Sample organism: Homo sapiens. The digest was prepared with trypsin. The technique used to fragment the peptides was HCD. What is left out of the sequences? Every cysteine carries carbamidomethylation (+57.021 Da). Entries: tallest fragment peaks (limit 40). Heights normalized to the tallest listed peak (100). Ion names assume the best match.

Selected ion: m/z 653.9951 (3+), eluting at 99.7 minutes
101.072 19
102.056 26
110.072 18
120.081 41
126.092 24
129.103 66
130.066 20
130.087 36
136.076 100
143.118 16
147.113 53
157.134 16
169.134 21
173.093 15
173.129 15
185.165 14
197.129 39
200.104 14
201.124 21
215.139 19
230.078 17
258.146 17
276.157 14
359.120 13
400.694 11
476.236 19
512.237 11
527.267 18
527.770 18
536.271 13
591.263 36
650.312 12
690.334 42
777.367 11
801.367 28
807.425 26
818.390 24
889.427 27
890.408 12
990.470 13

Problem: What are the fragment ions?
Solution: 147.113 is y1 +K, 276.157 is y2 +E, 476.236 is y4 +AE, 591.263 is y5 +D, 690.334 is y6 +V, 818.390 is y7 +Q, 889.427 is y8 +A, 990.470 is y9 +T, 807.425 is b7, 536.271 is b9 2+ +YT, 129.103 is y1-H2O, 130.087 is y1-NH3, 258.146 is y2-H2O, 130.066 is y2-NH3 2+, 801.367 is y7-NH3, 400.694 is y7-H2O 2+, 527.267 is b9-H2O 2+, 169.134 is internal-PV-CO, 173.093 is internal-TA, 197.129 is internal-PV, 200.104 is internal-AQ, 101.072 is imm Q, 102.056 is imm E, 136.076 is imm Y, 527.770 is b9-H2O 2+ iso1

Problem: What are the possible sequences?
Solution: (+42.01)-VPVPEDKYTAQVDAEEK
Confidence in the match: 0.95

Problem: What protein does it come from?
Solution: ATP synthase peripheral stalk subunit d, mitochondrial (ATP5PD, O75947), residues 79 to 95.